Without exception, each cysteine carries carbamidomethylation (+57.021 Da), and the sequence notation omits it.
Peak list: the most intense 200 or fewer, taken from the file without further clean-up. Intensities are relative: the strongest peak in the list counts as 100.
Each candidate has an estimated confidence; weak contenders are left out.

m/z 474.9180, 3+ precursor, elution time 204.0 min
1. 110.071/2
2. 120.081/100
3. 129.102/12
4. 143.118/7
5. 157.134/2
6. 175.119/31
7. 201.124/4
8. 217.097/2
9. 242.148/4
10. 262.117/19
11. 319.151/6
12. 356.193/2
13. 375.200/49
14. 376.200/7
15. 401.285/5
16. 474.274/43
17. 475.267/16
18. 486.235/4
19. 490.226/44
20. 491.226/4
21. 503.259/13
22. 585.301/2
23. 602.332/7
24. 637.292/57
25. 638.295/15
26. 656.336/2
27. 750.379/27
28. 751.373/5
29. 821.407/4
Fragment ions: 175.119 [y1], 490.226 [y4], 637.292 [y5], 319.151 [y5^2], 750.379 [y6], 821.407 [y7], 262.117 [b2], 375.200 [b3], 503.259 [b4], 602.332 [b5], 486.235 [b4-NH3], 585.301 [b5-NH3], 656.336 [b6-NH3], 475.267 [a4], 242.148 [int LQ], 356.193 [int NLQ], 120.081 [immonium F], 376.200 [b3 isotope], 491.226 [y4 isotope], 638.295 [y5 isotope]
Possible identities:
1. FNLQVALFDAER: 0.99
Theoretical neutral mass: 1421.7303 Da
Precursor mass error: +1.3 ppm
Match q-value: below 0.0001
Precursor neutral mass: 1421.732 Da
Order not shown by the fragments: F1-N2, D9-E11

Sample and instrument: organism=Pseudomonas putida KT2440. Recorded for this sample: strain: PaW85 (KT2440 isogenic); material: whole cells; genotype: wild type; medium: M9 glucose + casamino acids; time: mid-log phase. enzyme=trypsin. For these measurements the instrument was LTQ Orbitrap XL.